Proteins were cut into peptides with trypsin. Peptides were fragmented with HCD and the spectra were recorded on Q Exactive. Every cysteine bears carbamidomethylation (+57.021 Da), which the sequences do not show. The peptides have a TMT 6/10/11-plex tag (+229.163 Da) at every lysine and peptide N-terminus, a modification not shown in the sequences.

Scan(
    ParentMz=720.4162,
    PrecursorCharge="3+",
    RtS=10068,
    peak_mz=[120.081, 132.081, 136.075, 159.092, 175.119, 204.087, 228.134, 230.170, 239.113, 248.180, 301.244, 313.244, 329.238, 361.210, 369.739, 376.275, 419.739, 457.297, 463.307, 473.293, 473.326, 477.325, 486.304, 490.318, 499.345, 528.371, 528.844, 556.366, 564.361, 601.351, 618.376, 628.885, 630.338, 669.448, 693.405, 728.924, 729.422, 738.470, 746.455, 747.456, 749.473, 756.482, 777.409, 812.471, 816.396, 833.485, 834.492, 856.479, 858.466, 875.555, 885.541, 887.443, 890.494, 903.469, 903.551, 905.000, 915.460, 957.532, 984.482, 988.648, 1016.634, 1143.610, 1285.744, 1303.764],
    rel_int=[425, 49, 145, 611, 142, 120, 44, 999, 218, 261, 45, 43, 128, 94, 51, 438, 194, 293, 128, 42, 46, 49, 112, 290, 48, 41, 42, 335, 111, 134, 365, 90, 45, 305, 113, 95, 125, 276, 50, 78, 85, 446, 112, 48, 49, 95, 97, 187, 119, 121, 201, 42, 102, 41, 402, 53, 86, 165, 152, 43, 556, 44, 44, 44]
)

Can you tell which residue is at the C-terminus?
K, lysine.

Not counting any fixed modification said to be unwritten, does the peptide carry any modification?
No, none to report.

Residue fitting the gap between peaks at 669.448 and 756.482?
Subtraction gives 87.034, which matches the residue mass of serine (S) (87.032).

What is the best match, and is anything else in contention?
#1 VQVLSFLWTHTQNK (confidence 99%)

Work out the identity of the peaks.
  120.08 immonium F
  159.09 immonium W
  228.13 int(QV)
  230.17 intact tag
  239.11 int(TH)
  301.24 a1
  329.24 b1
  376.28 y1
  419.74 y5-18(2+)
  457.30 b2
  473.29 y2-17
  490.32 y2
  528.37 a3
  556.37 b3
  601.35 y3-17
  618.38 y3
  669.45 b4
  738.47 b5-18
  756.48 b5
  856.48 y5
  875.56 a6
  885.54 b6-18
  903.55 b6
  957.53 y6
  1016.63 b7
  1143.61 y7
  1285.74 b9-18
  1303.76 b9

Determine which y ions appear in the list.
y1, y2, y3, y5, y6 and y7.

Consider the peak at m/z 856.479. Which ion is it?
Ion y5 is the peak at m/z 856.479: the last 5 residues (HTQNK), charge 1+.

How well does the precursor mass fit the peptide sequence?
A theoretical m/z of 720.4174 puts the error at -1.7 ppm.